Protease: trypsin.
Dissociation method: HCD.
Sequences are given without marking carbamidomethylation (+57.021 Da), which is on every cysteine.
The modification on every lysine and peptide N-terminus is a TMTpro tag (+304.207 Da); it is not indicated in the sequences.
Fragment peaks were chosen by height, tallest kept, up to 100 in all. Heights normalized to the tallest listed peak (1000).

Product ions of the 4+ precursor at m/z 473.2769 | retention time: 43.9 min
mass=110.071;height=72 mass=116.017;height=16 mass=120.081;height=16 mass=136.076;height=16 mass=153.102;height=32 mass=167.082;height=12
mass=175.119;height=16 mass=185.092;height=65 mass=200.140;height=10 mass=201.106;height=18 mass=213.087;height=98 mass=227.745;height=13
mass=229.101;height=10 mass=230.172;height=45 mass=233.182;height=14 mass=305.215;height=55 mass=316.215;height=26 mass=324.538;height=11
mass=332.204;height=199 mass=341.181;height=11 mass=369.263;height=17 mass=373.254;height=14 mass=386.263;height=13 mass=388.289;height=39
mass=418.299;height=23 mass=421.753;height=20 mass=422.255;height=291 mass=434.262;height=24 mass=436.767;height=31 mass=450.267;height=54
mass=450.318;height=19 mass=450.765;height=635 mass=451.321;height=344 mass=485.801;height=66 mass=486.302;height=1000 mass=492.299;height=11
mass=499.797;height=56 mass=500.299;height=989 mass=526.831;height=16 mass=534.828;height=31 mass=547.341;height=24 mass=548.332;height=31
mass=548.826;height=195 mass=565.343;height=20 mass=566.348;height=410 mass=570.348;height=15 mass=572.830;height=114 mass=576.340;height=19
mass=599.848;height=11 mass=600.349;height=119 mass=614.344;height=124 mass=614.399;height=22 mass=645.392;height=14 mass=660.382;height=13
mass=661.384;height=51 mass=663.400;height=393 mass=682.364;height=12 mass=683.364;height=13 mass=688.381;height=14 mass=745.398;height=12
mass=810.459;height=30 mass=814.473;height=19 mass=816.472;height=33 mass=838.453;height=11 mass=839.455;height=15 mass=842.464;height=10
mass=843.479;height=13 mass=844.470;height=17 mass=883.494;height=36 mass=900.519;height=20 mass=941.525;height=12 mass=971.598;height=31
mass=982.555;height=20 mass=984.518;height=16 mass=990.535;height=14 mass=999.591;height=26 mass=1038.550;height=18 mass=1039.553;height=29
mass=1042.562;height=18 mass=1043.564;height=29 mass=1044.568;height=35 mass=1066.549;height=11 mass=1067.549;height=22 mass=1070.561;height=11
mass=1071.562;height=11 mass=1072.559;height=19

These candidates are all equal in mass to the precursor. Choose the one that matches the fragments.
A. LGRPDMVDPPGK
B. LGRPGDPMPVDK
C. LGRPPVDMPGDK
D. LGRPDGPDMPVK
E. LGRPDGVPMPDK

E; LGRPDGVPMPDK.

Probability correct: 0.99
Peak identities: 185.092 (int PD-CO), 201.106 (int PM-CO), 213.087 (int PD), 229.101 (int PM), 305.215 (tag ion), 316.215 (b3++), 332.204 (y3++), 418.299 (b1), 422.255 (b5++), 450.765 (b6++), 451.321 (y1), 500.299 (b7++), 548.332 (y2-H2O), 548.826 (b8++), 566.348 (y2), 614.344 (b9++), 614.399 (b3-NH3), 645.392 (y3-H2O), 663.400 (y3), 883.494 (b6-NH3), 900.519 (b6), 971.598 (a7), 999.591 (b7)